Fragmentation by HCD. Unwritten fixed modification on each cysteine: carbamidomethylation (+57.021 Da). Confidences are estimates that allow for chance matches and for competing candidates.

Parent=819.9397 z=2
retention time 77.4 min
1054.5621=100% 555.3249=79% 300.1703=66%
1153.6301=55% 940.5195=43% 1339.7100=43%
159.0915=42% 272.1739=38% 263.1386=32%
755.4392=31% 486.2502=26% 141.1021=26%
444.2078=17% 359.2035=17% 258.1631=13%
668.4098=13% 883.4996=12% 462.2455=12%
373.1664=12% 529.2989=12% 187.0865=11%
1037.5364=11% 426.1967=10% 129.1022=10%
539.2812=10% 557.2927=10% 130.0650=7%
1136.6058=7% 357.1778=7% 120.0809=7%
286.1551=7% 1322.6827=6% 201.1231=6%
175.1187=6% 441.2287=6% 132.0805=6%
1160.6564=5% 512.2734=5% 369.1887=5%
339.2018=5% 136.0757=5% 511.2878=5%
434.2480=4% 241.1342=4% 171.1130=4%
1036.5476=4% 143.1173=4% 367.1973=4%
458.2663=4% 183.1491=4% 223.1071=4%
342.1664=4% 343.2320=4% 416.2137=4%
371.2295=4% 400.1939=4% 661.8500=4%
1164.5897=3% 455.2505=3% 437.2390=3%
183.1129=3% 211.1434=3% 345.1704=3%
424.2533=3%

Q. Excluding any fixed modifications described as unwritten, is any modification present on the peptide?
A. None.

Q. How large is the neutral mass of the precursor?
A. The neutral mass is 1637.865 Da, from (m/z − 1.00728) × 2.

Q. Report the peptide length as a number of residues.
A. The peptide has 14 residues.

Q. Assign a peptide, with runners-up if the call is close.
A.
#1 LWWVNGQSLPVSPR: almost certain, 99%

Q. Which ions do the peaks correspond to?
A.
159.0915,imm. W
175.1187,y1
183.1129,internal-SL-H2O
183.1491,internal-LP-CO
201.1231,internal-SL
211.1434,internal-LP
272.1739,y2
286.1551,internal-WV
300.1703,b2
345.1704,internal-WW-CO
359.2035,y3
373.1664,internal-WW
462.2455,y9-NH3++
486.2502,b3
555.3249,y5
661.8500,y12-NH3++
668.4098,y6
755.4392,y7
883.4996,y8
940.5195,y9
1036.5476,y10-H2O
1037.5364,y10-NH3
1054.5621,y10
1136.6058,y11-NH3
1153.6301,y11
1164.5897,b10-NH3
1322.6827,y12-NH3
1339.7100,y12